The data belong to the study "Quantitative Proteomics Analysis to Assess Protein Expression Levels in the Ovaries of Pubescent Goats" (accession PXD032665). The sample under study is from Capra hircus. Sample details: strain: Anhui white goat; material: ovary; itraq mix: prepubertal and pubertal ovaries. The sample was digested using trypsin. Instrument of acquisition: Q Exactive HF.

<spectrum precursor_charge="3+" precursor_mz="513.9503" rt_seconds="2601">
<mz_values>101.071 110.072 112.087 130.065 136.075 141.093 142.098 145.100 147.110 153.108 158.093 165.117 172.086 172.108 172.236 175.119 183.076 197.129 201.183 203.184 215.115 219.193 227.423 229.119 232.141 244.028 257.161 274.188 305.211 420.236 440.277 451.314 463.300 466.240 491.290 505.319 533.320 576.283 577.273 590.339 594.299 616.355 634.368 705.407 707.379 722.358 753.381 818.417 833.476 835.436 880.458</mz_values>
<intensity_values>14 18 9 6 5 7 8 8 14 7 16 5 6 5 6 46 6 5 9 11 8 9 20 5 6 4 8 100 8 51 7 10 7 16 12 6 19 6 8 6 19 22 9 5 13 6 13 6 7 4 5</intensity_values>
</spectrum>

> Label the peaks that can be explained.
175.119  y1
232.141  y2
466.240  y4
594.299  y5
707.379  y6
835.436  y7
420.236  b1
533.320  b2
634.368  b3
705.407  b4
833.476  b5
158.093  y1-NH3
215.115  y2-NH3
576.283  y5-H2O
577.273  y5-NH3
818.417  y7-NH3
616.355  b3-H2O
505.319  a2
101.071  imm. Q
112.087  imm. R-NH3
305.211  intact tag

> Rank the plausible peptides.
(itraq8)-DLTAQIQSFGR, 99%